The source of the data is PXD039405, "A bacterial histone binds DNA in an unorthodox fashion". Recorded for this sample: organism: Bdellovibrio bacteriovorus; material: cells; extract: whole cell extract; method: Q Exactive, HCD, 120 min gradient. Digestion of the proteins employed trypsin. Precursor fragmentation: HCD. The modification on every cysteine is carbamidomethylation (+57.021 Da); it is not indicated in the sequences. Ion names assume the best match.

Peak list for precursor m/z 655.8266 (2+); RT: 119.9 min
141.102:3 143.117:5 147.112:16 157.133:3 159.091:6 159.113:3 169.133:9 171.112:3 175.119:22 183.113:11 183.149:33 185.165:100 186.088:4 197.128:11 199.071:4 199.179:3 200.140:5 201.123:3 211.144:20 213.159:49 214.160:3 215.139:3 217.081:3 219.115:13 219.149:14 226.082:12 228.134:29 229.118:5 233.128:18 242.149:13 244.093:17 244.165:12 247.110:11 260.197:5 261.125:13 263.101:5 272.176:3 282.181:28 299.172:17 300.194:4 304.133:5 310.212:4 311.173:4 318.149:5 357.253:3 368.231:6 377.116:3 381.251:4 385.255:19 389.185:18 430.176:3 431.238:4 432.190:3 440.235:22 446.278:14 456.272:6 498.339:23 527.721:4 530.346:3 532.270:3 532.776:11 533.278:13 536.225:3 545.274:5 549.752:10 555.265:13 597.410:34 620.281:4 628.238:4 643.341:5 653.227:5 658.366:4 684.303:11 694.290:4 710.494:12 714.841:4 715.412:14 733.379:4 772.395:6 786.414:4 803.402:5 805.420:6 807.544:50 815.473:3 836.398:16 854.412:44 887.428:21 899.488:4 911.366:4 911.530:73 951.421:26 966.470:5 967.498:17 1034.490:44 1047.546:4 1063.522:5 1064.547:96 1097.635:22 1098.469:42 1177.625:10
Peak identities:
147.112 → y1
159.091 → immonium W
185.165 → a2
213.159 → b2
260.197 → y2
446.278 → y3
549.752 → y8^2
772.395 → y6-64
836.398 → y6
887.428 → y7-64
951.421 → y7
1034.490 → y8-64
Rank 1: IVFDM[Oxidation]NEWLK (confidence 0.98)
Modifications: oxidation on M5 | Formula: C61H91N13O17S | Precursor error: +0.8 ppm | Explained intensity: 23% | Cleavages seen: 6 of 9 | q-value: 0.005 | Protein: Arginine--tRNA ligase (argS, Q6MLI2) | Location: 446-455 | Protein's organism: Bdellovibrio bacteriovorus | Observed mass: 1309.639 Da | Stretches of unproven order: I1-V2, M5-E7
Probably mixed in: LNAVM[Oxidation]IQIPIGLEDQHR [z=3] - y1 175.119, b2 228.134, b3 299.172, y3 440.235, b5 545.274, y4 555.265, y5 684.303, b7 786.414, y7 854.412, y8 967.498, y9 1064.547, y10 1177.625